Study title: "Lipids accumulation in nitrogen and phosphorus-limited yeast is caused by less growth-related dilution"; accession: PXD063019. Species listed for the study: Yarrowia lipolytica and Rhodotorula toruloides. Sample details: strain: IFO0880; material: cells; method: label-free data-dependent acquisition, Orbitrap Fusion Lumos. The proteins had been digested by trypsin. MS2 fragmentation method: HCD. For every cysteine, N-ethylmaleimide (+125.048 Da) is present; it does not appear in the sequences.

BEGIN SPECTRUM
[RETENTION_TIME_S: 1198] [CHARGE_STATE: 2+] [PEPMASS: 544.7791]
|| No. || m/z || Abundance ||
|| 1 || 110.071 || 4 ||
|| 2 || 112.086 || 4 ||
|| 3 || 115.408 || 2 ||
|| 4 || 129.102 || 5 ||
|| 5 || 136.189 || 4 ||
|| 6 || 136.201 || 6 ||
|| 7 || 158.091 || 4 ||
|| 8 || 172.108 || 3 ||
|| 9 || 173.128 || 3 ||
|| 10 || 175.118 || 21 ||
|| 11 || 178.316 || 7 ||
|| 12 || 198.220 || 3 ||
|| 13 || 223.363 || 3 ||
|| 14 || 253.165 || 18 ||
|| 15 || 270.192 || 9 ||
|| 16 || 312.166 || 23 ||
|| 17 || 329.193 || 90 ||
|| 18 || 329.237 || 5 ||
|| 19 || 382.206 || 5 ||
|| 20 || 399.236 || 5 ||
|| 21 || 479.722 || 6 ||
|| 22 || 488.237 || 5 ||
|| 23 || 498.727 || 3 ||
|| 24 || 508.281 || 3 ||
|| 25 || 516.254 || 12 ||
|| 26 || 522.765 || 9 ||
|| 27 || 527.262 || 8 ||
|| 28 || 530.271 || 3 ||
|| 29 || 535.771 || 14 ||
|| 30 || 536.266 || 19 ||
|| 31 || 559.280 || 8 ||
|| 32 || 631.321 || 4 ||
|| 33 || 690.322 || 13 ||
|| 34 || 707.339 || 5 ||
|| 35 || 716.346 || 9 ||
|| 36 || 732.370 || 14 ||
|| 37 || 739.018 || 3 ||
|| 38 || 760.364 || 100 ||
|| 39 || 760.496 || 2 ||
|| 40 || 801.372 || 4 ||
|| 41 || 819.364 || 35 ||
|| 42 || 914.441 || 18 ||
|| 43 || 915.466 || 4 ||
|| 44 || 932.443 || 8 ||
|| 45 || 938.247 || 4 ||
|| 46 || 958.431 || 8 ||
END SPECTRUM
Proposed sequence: LREMTEPGR - near certain
Error: -0.7 ppm | Bonds covered: 7 of 8 | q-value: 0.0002 | Order not shown by the fragments: P7-G8
Interpreted peaks: 760.364 is b6+; 329.193 is y3+; 819.364 is y7+; 312.166 is y3-NH3+; 175.118 is y1+; 536.266 is prec-NH3++; 253.165 is b2-NH3+; 914.441 is b8+; 732.370 is a6+; 535.771 is prec-H2O++; 690.322 is y6+; 270.192 is b2+; 958.431 is y8-NH3+; 559.280 is y5+; 479.722 is y8-NH3++; 488.237 is y8++; 382.206 is b3-NH3+; 399.236 is b3+; 158.091 is y1-NH3+; 631.321 is b5+; 112.086 is imm R-NH3; 530.271 is b4+